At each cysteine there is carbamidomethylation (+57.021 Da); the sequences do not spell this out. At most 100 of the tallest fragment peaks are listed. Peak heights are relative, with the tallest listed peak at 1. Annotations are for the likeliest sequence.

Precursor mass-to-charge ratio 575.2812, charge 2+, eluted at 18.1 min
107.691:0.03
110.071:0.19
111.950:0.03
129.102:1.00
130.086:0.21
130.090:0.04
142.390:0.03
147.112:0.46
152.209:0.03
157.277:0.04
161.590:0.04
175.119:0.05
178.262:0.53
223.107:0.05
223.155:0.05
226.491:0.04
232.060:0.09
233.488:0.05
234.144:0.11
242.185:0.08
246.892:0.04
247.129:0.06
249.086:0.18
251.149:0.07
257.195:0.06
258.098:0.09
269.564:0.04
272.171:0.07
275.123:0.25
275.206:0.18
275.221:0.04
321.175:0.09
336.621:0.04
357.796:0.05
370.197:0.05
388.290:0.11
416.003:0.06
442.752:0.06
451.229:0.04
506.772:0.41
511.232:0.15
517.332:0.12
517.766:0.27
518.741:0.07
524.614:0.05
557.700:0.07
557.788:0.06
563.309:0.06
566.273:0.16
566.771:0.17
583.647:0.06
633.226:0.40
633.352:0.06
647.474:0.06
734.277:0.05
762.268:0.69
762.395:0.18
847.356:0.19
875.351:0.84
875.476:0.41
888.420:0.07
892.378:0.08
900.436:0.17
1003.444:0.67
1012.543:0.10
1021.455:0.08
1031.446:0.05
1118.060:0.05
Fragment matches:
  147.11 y1
  275.21 y2
  388.29 y3
  517.33 y4
  517.77 y8^2+
  633.23 b5
  762.27 b6
  875.35 b7
  1003.44 b8
  129.10 y1-18
  130.09 y1-17
  257.20 y2-18
  734.28 a6
  847.36 a7
  566.27 precursor-18^2+
  566.77 precursor-17^2+
  242.19 internal LK
Possible sequences:
* DRDMDELKK, confident
Calculated mass: 1148.5496 Da; Precursor mass error: -1.5 ppm; Bonds covered: 5 of 8; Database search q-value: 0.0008; Protein: Sodium/potassium-transporting ATPase subunit alpha (ATP1A1, A0A2I3LI24); Residues: 60-68; Observed mass: 1148.548 Da
Further peaks fit a co-eluting peptide: HHLEALQSSK [z=2] - y2 234.14, b2 275.12, y3 321.18, y6 633.35, y7 762.40, y8 875.48, y9 1012.54

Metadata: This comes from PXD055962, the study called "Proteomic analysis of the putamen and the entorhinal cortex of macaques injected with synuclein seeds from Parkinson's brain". Experimental condition: organism: Papio (baboon). Enzyme used for proteolysis: trypsin. Recorded with HCD fragmentation (instrument: Orbitrap Fusion Lumos).